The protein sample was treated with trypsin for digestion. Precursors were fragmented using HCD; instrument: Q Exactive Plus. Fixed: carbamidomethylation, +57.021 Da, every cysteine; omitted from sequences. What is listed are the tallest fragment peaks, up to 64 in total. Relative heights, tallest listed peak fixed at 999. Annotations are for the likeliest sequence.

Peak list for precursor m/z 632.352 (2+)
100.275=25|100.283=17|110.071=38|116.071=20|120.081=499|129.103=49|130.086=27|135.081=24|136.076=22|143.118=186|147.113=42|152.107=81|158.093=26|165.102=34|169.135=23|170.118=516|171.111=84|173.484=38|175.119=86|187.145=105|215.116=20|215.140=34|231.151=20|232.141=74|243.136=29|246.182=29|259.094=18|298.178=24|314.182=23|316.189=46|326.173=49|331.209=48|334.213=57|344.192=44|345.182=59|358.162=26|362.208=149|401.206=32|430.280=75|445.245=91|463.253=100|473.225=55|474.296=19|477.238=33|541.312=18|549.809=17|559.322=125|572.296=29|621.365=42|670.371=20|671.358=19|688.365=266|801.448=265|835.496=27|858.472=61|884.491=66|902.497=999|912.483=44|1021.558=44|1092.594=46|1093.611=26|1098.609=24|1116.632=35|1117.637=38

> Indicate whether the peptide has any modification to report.
Yes, this peptide carries hydroxyisobutyrylation on K2.

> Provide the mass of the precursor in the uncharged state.
The expression (m/z − 1.00728) × 2 evaluates to 1262.689 Da.

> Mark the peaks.
902.497: y8 | 120.081: imm(F) | 688.365: y6 | 801.448: y7 | 362.208: b2 | 559.322: y5 | 187.145: int. TI-28 | 463.253: b3 | 445.245: b3-18 | 175.119: y1 | 430.280: y4 | 232.141: y2 | 884.491: y8-18 | 345.182: b2-17 | 334.213: a2 | 473.225: int. TIEE | 331.209: y3 | 316.189: int. K[hydroxyisobutyryl]T | 1117.637: y9 isotope | 1116.632: y9 | 215.140: int. TI | 243.136: int. IE | 158.093: y1-17 | 358.162: int. EEV | 1098.609: y9-18 | 298.178: int. K[hydroxyisobutyryl]T-18 | 314.182: y3-17 | 215.116: y2-17 | 541.312: y5-18 | 259.094: int. EE | 549.809: y9-18^2

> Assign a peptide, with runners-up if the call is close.
  FK[hydroxyisobutyryl]TIEEVVGR [90%]

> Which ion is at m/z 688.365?
Ion y6 is the peak at m/z 688.365: the last 6 residues (EEVVGR), charge 1+.